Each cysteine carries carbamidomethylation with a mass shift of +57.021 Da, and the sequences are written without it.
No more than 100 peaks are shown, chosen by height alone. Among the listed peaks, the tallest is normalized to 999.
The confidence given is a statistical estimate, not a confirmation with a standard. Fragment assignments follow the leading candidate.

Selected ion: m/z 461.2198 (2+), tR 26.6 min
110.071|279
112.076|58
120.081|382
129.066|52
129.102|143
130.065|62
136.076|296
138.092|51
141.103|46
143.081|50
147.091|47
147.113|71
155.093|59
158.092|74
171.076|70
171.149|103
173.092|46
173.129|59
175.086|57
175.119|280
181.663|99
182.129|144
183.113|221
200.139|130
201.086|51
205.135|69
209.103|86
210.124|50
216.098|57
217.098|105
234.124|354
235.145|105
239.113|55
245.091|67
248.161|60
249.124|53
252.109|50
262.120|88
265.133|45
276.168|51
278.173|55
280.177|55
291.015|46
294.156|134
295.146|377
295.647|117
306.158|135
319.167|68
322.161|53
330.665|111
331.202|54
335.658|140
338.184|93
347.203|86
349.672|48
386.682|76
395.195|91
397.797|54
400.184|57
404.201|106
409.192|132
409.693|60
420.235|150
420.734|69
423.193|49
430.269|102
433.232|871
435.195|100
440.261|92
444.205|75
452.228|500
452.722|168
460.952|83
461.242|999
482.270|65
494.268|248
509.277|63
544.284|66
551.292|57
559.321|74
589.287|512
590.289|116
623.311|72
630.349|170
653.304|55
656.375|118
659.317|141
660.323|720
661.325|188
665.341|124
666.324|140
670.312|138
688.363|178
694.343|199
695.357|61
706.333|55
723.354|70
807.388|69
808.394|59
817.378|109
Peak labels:
imm(H) 110.071
imm(F) 120.081
imm(Y) 136.076
y1-NH3 158.092
y1 175.119
a2 234.124
b2-NH3 245.091
b2 262.120
y4++ 295.146
y4++ M+1 295.647
y5++ 330.665
y2 338.184
y6++ 404.201
y3 452.228
y4 589.287
y4 M+1 590.289
y5 660.323
y5 M+1 661.325
y6 807.388
y6 M+1 808.394
Interpretation: NFAHNYR
P(correct): 99%
Other contenders: none
Modifications: none; Chemical formula: C41H56N14O11; Share of listed intensity explained: 35%; Bonds covered: 6 of 6; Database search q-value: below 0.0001; Order not fixed by the main ion series: none

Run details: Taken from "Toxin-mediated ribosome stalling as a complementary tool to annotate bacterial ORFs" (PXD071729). The sample comes from Mycobacterium tuberculosis H37Rv. Proteolysis: trypsin. What were the spectra measured on? Orbitrap Eclipse.